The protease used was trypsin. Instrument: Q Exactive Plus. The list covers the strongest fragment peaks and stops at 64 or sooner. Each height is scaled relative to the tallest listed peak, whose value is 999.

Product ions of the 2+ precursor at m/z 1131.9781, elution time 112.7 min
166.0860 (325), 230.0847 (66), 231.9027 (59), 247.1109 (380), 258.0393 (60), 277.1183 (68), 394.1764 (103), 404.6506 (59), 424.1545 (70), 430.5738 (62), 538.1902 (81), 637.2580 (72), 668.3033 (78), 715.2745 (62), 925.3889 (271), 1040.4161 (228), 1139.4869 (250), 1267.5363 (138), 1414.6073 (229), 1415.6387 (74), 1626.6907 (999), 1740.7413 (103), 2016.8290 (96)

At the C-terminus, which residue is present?
Arginine (R).

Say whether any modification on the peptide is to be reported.
Yes (oxidation on M2).

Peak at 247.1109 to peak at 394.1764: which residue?
The residue mass of phenylalanine (F) is 147.0684, which matches the gap of 147.0655.

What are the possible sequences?
VM(+15.99)FENPDFQVDEESEEFR
Certainty: 99%

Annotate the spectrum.
* 247.1109 = b2
* 277.1183 = int. FE
* 394.1764 = b3
* 424.1545 = int. M(+15.99)FE
* 637.2580 = b5
* 925.3889 = y7
* 1040.4161 = y8
* 1139.4869 = y9
* 1267.5363 = y10
* 1414.6073 = y11
* 1626.6907 = y13
* 1740.7413 = y14
* 2016.8290 = y16

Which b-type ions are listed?
b2, b3 and b5.